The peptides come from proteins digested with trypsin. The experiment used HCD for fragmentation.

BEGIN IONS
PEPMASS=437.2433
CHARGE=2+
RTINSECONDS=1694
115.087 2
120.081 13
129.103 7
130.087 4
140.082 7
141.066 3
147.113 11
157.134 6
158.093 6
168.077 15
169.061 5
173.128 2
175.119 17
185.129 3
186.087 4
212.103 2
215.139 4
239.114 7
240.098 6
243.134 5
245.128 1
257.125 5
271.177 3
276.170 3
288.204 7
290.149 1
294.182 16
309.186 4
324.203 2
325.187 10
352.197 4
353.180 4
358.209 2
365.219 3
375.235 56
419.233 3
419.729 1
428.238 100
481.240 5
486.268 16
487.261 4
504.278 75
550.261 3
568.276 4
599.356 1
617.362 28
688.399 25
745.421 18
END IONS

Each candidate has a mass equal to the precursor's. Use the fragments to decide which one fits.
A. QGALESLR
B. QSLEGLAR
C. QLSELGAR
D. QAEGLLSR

Pick A, QGALESLR. b and y ions matched: 10 for A, 2 for B, 2 for C and 3 for D.

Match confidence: 0.99
Assigned peaks: 175.119: y1; 288.204: y2; 375.235: y3; 504.278: y4; 617.362: y5; 309.186: y5(2+); 688.399: y6; 745.421: y7; 186.087: b2; 257.125: b3; 271.177: y2-17; 358.209: y3-17; 486.268: y4-18; 599.356: y5-18; 168.077: b2-18; 169.061: b2-17; 239.114: b3-18; 240.098: b3-17; 352.197: b4-18; 353.180: b4-17; 481.240: b5-18; 568.276: b6-18; 158.093: a2; 428.238: precursor-18(2+); 157.134: AL-28 internal; 185.129: AL internal; 215.139: LE-28 internal; 243.134: LE internal